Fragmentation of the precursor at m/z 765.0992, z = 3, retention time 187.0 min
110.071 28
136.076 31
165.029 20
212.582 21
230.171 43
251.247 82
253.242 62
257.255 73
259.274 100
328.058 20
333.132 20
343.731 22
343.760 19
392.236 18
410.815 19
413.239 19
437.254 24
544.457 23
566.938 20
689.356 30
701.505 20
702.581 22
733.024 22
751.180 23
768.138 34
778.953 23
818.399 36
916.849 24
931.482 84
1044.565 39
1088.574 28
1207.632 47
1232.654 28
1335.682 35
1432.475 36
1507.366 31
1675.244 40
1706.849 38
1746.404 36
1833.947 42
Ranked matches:
1. (tmt)-K(tmt)EELQYIIEEASNLR, 0.99
Chemical formula: C96[13C]8H171N23[15N]2O32
Explained intensity: 28%
Bonds covered: 7 of 14
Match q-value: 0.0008
Residues whose order the peaks leave open: E2-L4, E10-R15
Fragment matches:
* 136.08 = immonium Y
* 230.17 = cleaved tag
* 689.36 = y6
* 818.40 = y7
* 931.48 = y8
* 1044.57 = y9
* 1207.63 = y10
* 1335.68 = y11
* 1706.85 = y14

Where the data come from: The specimen is from Mytilus galloprovincialis. Experimental condition: run type: fraction series; material: gills; mixed conditions: control, solvent control (acetone) and TDCPP 10 µg/L at 7 and 28 days; extract: high pH reversed-phase peptide fraction; fraction: fraction 6. The digest was prepared with trypsin. These spectra were measured on LTQ Orbitrap Elite.